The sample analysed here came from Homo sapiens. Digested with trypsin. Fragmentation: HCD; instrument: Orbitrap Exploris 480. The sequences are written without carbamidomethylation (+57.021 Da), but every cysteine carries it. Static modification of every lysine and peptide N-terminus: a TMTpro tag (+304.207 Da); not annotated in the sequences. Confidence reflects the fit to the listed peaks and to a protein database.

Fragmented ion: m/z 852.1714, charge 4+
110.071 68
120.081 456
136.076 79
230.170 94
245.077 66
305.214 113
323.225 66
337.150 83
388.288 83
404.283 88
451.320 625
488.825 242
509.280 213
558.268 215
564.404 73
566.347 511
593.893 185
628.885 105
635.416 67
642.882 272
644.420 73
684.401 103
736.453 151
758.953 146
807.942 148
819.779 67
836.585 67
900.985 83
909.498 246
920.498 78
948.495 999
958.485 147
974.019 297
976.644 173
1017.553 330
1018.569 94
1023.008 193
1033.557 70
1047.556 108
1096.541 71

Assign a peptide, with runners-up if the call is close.
* VKAS(+79.97)PITNDGEDEFVPS(+79.97)DGLDK - firm, 99%

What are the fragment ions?
451.320 [y1], 566.347 [y2], 120.081 [immonium F], 1017.553 [y7-H3PO4], 974.019 [b13-H3PO4²⁺], 642.882 [b6²⁺], 909.498 [b12-H3PO4²⁺], 488.825 [b4-H3PO4²⁺], 558.268 [y7²⁺], 509.280 [y7-H3PO4²⁺], 1023.008 [b13²⁺], 593.893 [b6-H3PO4²⁺], 976.644 [b4-H3PO4], 736.453 [y4], 807.942 [b9²⁺], 958.485 [b12²⁺], 758.953 [b9-H3PO4²⁺], 305.214 [whole tag], 1047.556 [b14-H3PO4²⁺], 684.401 [b7-H2O²⁺], 404.283 [b1], 920.498 [y6-H3PO4], 644.420 [b7-H3PO4²⁺], 1096.541 [b14²⁺], 836.585 [b2], 245.077 [int(ED)]

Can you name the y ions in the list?
y1, y2, y4 and y7.